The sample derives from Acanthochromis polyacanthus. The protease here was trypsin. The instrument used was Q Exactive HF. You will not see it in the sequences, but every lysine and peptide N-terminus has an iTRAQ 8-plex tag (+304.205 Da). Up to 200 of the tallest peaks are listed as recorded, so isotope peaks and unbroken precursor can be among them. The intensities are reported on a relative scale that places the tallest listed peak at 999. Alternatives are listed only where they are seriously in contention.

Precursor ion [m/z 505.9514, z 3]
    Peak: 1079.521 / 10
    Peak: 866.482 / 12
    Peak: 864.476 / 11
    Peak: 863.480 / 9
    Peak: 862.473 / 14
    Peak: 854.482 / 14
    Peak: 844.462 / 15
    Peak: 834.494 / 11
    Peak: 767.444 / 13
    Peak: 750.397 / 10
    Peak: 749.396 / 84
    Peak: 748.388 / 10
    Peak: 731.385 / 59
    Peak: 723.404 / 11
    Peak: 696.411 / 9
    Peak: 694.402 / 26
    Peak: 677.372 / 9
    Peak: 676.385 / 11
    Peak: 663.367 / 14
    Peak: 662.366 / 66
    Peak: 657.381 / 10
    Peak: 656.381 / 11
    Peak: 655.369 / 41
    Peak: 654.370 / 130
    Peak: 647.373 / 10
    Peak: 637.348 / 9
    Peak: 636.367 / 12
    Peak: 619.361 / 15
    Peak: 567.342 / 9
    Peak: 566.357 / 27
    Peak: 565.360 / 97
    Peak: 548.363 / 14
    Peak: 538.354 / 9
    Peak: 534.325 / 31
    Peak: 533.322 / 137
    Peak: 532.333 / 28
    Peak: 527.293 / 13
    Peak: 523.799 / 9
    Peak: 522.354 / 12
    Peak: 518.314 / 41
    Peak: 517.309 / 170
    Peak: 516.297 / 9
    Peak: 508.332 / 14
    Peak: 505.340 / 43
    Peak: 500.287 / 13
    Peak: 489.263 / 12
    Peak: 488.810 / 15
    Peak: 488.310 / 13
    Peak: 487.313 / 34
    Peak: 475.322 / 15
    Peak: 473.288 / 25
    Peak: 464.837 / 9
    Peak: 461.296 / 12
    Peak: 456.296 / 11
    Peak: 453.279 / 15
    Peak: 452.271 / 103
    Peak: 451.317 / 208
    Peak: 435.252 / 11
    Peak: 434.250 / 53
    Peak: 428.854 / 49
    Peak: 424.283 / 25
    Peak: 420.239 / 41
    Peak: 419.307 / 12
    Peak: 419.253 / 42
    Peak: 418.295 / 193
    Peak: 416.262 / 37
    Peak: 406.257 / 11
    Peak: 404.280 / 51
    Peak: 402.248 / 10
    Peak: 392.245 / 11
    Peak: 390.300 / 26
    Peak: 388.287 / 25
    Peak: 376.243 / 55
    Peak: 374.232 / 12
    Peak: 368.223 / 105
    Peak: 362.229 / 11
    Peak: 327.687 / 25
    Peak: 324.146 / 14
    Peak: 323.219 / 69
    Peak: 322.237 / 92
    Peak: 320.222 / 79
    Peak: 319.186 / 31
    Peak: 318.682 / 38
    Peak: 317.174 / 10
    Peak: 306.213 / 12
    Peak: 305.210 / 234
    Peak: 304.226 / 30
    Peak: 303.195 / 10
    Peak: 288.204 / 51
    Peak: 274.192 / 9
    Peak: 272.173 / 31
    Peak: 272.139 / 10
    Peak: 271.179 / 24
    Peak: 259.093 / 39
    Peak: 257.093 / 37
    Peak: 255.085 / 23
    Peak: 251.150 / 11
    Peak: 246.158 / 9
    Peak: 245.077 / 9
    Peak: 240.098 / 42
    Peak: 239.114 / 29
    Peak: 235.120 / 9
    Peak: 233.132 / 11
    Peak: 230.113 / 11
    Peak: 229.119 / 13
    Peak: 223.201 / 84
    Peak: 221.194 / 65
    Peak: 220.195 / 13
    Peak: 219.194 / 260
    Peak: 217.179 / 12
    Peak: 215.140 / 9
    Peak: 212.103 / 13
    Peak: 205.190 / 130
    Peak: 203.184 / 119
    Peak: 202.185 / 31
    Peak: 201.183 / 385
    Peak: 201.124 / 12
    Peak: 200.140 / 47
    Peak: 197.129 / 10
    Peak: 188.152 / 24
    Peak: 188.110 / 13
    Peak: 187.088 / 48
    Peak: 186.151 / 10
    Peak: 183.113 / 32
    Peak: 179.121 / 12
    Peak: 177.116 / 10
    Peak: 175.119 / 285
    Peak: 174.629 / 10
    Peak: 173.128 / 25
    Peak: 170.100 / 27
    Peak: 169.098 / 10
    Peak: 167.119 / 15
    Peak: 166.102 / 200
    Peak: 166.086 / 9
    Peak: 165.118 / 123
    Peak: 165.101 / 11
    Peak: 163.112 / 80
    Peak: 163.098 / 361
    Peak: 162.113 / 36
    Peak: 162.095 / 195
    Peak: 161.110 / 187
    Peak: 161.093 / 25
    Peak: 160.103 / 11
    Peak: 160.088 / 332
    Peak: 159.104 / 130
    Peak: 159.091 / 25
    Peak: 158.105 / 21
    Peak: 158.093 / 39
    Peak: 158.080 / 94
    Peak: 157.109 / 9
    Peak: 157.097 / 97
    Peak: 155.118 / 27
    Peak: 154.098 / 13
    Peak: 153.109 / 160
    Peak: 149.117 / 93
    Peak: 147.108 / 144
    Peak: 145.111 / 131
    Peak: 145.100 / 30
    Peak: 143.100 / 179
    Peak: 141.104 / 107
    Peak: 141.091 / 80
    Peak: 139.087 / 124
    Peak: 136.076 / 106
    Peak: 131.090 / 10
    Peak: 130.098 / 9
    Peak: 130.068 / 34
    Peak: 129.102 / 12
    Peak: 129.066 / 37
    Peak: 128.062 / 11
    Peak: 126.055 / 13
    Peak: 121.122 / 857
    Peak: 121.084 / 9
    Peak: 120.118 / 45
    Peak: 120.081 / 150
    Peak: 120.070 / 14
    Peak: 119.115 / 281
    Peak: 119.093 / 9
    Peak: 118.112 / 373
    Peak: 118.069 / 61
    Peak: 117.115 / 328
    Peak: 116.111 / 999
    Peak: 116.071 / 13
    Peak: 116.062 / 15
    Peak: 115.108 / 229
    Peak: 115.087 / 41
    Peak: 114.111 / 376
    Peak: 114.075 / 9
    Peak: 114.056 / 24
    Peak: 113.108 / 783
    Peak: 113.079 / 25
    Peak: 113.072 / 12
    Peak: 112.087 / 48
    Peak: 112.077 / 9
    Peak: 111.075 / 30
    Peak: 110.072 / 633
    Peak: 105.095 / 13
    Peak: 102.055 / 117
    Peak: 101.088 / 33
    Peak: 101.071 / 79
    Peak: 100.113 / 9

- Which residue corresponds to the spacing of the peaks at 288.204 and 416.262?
  Here the gap is 128.058, a match for glutamine (Q) with its residue mass of 128.059.

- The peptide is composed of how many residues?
  It has 10 residues.

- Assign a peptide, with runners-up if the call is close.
  * IDESIHTQLR (confidence 99%)

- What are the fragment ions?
  101.071  immonium Q
102.055  immonium E
110.072  immonium H
111.075  immonium H 13C
112.087  immonium R-NH3
113.108  reporter
114.111  reporter
115.108  reporter
116.111  reporter
117.115  reporter
118.112  reporter
119.115  reporter
120.118  reporter
121.122  reporter
157.109  y1-H2O+
158.093  y1-NH3+
175.119  y1+
271.179  y2-NH3+
288.204  y2+
305.210  tag ion
306.213  tag ion 13C
318.682  y5-H2O++
319.186  y5-H2O++ 13C
327.687  y5++
390.300  a1+
416.262  y3+
418.295  b1+
500.287  y4-NH3+
517.309  y4+
518.314  y4+ 13C
533.322  b2+
534.325  b2+ 13C
637.348  y5-NH3+
654.370  y5+
655.369  y5+ 13C
662.366  b3+
663.367  b3+ 13C
731.385  b4-H2O+
749.396  b4+
750.397  b4+ 13C
767.444  y6+
844.462  b5-H2O+
854.482  y7+
862.473  b5+
863.480  b5+ 13C

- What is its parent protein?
  Eukaryotic translation initiation factor 3 subunit L (EIF3L, A0A3Q1FLX6), residues 377 to 386.

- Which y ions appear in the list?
  y1, y2, y3, y4, y5, y6 and y7.

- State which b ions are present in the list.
  b1, b2, b3, b4 and b5.